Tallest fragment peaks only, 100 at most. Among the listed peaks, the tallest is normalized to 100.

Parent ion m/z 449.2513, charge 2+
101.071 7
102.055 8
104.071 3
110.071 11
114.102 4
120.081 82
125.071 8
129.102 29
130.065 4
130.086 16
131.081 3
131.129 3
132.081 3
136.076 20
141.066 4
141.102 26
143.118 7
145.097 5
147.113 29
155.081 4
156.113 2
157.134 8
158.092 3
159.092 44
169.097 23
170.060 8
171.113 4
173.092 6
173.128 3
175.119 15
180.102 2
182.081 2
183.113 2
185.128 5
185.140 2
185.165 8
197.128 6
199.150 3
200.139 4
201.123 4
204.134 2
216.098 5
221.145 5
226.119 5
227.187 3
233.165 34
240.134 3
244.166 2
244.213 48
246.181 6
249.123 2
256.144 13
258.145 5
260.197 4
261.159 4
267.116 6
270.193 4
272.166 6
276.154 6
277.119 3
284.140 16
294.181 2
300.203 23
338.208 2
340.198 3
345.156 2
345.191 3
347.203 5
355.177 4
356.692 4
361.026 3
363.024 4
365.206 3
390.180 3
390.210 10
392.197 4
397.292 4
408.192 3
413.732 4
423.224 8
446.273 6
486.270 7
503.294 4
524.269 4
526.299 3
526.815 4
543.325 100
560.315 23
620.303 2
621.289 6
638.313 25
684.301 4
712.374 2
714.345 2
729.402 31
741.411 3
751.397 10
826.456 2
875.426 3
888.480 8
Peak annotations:
ion	m/z
a2	141.102
y1-NH3	158.092
Imm-W	159.092
b2	169.097
y1	175.119
y5^2	272.166
y3	347.203
b3	355.177
y6-NH3^2	356.692
y6^2	365.206
y7^2	413.732
y4	446.273
y5-NH3	526.299
y5	543.325
y6-NH3	712.374
y6	729.402
y7	826.456
Top hit: APWPVTAR
How sure: almost certain, 99%
Not ruled out: none in contention
Mods: none
Molecular formula: C42H64N12O10
Protein match: START domain-containing protein (EHI_080260, C4M8Y1)
Residues: 115-122
Organism: Entamoeba histolytica
Neutral mass: 896.488 Da
Order taken from the database: T6-A7

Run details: Taxon: Entamoeba histolytica HM-1:IMSS. Sample details: strain: HM-1:IMSS; material: trophozoites; genotype: empty vector (pEhEx-HA mock); treatment: DSP crosslinking; medium: BIS medium; extract: anti-HA co-immunoprecipitation eluate. Protease for the digest: trypsin. Source instrument: Orbitrap Fusion Lumos.